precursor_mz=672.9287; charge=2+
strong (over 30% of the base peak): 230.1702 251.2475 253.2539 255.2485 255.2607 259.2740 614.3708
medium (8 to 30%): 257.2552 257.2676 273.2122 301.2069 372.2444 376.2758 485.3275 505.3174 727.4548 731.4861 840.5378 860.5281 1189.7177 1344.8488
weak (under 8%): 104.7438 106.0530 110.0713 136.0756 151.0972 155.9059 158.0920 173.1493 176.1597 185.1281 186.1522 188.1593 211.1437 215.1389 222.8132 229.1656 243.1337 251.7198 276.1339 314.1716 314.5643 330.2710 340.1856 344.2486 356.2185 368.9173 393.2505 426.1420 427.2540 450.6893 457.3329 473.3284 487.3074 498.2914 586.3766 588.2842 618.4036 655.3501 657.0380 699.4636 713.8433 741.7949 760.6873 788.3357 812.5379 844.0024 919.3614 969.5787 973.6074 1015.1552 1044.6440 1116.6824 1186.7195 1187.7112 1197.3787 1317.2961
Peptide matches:
1. [TMT6plex]-AALELIEK[TMT6plex]	0.99
PTMs: a TMT 6/10/11-plex tag on the N-terminus and a TMT 6/10/11-plex tag on K8 | Formula: C56[13C]8H111N11[15N]2O17 | Calculated mass: 1343.8430 Da | Precursor mass error: -0.1 ppm | Cleavages seen: 7 of 7 | From protein: Importin subunit alpha (MGAL_10B076265, A0A8B6CGX8) | Position in protein: 477-484 | Organism: Mytilus galloprovincialis | Measured neutral mass: 1343.843 Da
Assigned peaks: y1 376.2758 | y2 505.3174 | y3 618.4036 | y4 731.4861 | y5 860.5281 | y6 973.6074 | y6^2 487.3074 | y7 1044.6440 | b1 301.2069 | b2 372.2444 | b3 485.3275 | b4 614.3708 | b5 727.4548 | b6 840.5378 | b7 969.5787 | a1 273.2122 | a2 344.2486 | a3 457.3329 | a4 586.3766 | a5 699.4636 | a6 812.5379 | p 1344.8488 | internal-ALE 314.1716 | internal-LEL 356.2185 | internal-ALEL 427.2540 | cleaved tag 230.1702

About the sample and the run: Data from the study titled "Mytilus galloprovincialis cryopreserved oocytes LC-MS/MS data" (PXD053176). Organism(s): Mytilus galloprovincialis. The study tests how two cryoprotectants, dimethyl sulfoxide and ethylene glycol, affect Mediterranean mussel oocytes, either alone with flash freezing or followed by monitored slow freezing, against seawater controls. Oocytes from four females were split into five treatments. The 20 samples were TMT-labelled and pooled, so each run holds a mix of conditions. Sample details: material: oocytes; multiplexed conditions: seawater control, DMSO 1.5 M, ethylene glycol 1.5 M, each cryoprotectant with flash freezing or monitored slow freezing; fraction: 4. Digestion protease: trypsin. Data were collected on LTQ Orbitrap Elite.